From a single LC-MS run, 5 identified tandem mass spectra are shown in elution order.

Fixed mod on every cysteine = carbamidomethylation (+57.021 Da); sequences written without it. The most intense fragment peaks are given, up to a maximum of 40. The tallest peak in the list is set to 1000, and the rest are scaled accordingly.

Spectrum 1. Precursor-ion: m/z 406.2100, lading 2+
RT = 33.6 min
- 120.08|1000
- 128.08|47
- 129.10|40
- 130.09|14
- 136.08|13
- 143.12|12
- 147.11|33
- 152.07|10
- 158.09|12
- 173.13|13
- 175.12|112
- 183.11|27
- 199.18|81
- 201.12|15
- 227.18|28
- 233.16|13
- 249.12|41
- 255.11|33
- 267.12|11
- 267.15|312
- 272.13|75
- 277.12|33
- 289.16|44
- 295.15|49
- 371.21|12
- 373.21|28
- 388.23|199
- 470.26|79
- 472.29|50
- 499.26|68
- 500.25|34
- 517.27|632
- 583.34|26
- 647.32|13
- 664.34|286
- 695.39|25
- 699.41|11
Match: FFEVNR
ID confidence: very high, 99%
Calculated monoisotopic mass: 810.4024 Da
Matched intensity: 82%
Source protein: Protocadherin gamma-C3 (PCDHGC3, Q9UN70)
Measured neutral mass: 810.405 Da
Annotated peaks: 175.12 y(1) | 289.16 y(2) | 388.23 y(3) | 517.27 y(4) | 664.34 y(5) | 295.15 b(2) | 158.09 y(1)-NH3 | 272.13 y(2)-NH3 | 371.21 y(3)-NH3 | 499.26 y(4)-H2O | 647.32 y(5)-NH3 | 267.15 a(2) | 249.12 int FE-CO | 277.12 int FE | 120.08 immonium F

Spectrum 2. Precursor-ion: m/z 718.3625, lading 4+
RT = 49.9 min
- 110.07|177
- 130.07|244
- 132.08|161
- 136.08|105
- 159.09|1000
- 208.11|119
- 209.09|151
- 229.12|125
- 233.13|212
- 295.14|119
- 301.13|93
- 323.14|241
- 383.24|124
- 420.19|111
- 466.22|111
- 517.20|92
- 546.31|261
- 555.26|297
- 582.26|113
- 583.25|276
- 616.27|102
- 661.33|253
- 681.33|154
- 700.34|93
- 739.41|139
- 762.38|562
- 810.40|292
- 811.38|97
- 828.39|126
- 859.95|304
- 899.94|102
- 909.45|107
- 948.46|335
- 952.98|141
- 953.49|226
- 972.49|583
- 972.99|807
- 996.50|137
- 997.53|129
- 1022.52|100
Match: QPGGPYVEVPLDRSGIAWWTDYHVK
ID confidence: high, 90%
Calculated monoisotopic mass: 2869.4188 Da
Matched intensity: 75%
Source protein: Cell cycle control protein 50B (TMEM30B, Q3MIR4)
Measured neutral mass: 2869.421 Da
Annotated peaks: 383.24 y(3) | 546.31 y(4) | 661.33 y(5) | 762.38 y(6) | 948.46 y(7) | 972.49 y(16) 2+ | 828.39 b(8) | 466.22 y(7)-NH3 2+ | 208.11 b(2)-H2O | 209.09 b(2)-NH3 | 323.14 b(4)-NH3 | 420.19 b(5)-NH3 | 582.26 b(6)-H2O | 583.25 b(6)-NH3 | 681.33 b(7)-H2O | 909.45 b(9)-H2O | 859.95 b(17)-H2O 2+ | 952.98 b(18)-H2O 2+ | 229.12 int VE | 301.13 int YH | 517.20 int TDYH | 110.07 immonium H | 136.08 immonium Y | 159.09 immonium W | 953.49 b(18)-H2O 2+ M+1 | 972.99 y(16) 2+ M+1

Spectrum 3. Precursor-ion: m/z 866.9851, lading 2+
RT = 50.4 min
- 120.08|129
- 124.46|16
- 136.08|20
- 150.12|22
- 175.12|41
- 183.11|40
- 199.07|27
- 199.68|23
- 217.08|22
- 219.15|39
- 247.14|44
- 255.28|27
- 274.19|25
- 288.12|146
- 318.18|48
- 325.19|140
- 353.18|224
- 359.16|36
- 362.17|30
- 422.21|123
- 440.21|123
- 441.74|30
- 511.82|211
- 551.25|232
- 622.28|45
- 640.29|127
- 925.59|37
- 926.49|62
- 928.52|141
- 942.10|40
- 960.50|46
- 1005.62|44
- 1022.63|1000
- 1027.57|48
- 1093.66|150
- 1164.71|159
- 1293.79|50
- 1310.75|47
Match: (pyro)-QGALSEAAPPGTVIALVR
ID confidence: high, 90%
Calculated monoisotopic mass: 1731.9519 Da
Matched intensity: 76%
Source protein: Protocadherin-17 (PCDH17, O14917)
Measured neutral mass: 1731.956 Da
Annotated peaks: 175.12 y(1) | 274.19 y(2) | 925.59 y(9) | 1022.63 y(10) | 511.82 y(10) 2+ | 1093.66 y(11) | 1164.71 y(12) | 353.18 b(4) | 440.21 b(5) | 640.29 b(7) | 1005.62 y(10)-NH3 | 422.21 b(5)-H2O | 551.25 b(6)-H2O | 622.28 b(7)-H2O | 325.19 a(4) | 199.07 int SE-H2O | 217.08 int SE | 288.12 int SEA | 359.16 int SEAA

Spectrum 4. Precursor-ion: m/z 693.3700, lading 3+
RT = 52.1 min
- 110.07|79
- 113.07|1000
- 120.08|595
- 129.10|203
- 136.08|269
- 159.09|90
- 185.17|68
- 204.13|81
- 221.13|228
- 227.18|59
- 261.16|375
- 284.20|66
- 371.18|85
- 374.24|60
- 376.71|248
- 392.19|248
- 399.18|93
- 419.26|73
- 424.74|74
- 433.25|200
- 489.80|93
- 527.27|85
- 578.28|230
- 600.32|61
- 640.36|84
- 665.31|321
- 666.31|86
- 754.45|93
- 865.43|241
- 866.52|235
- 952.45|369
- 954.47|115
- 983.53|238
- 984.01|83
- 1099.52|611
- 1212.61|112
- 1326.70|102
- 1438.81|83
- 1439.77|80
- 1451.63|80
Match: (ac)-AFGGHKLLIFSSISWMGGK
ID confidence: very high, 99%
Calculated monoisotopic mass: 2077.0819 Da
Matched intensity: 50%
Source protein: Cell cycle control protein 50B (TMEM30B, Q3MIR4)
Measured neutral mass: 2077.088 Da
Annotated peaks: 204.13 y(2) | 261.16 y(3) | 392.19 y(4) | 578.28 y(5) | 665.31 y(6) | 865.43 y(8) | 952.45 y(9) | 1099.52 y(10) | 1212.61 y(11) | 129.10 y(1)-H2O | 227.18 int LL | 374.24 int LIF | 399.18 int FGGH | 110.07 immonium H | 120.08 immonium F | 159.09 immonium W

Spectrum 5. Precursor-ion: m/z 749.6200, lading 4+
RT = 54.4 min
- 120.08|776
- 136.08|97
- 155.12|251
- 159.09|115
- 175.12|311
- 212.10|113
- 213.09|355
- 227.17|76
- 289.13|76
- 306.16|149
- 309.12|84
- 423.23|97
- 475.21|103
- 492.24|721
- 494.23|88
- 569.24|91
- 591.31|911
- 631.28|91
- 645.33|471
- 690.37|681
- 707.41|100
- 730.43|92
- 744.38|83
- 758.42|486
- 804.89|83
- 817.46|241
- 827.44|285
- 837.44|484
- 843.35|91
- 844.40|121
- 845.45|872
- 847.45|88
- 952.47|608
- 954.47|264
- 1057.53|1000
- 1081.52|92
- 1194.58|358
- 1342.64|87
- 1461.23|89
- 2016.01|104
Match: RPVYELSPDPNNTGFINQDFVVWMR at M+1
ID confidence: high, 90%
Calculated monoisotopic mass: 2993.4494 Da
Matched intensity: 85%
Source protein: Cell cycle control protein 50B (TMEM30B, Q3MIR4)
Measured neutral mass: 2994.451 Da (M+1 peak)
Annotated peaks: 175.12 y(1) | 306.16 y(2) | 492.24 y(3) | 591.31 y(4) | 690.37 y(5) | 837.44 y(6) | 952.47 y(7) | 1194.58 y(9) | 645.33 b(5) | 758.42 b(6) | 845.45 b(7) | 423.23 b(7) 2+ | 1057.53 b(9) | 844.40 b(15) 2+ | 289.13 y(2)-NH3 | 475.21 y(3)-NH3 | 827.44 b(7)-H2O | 730.43 a(6) | 817.46 a(7) | 212.10 int PN | 213.09 int PD | 631.28 int PNNTGF | 120.08 immonium F | 136.08 immonium Y | 159.09 immonium W

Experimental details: This one is from Homo sapiens. The protein sample was treated with trypsin for digestion. MS2 fragmentation method: HCD.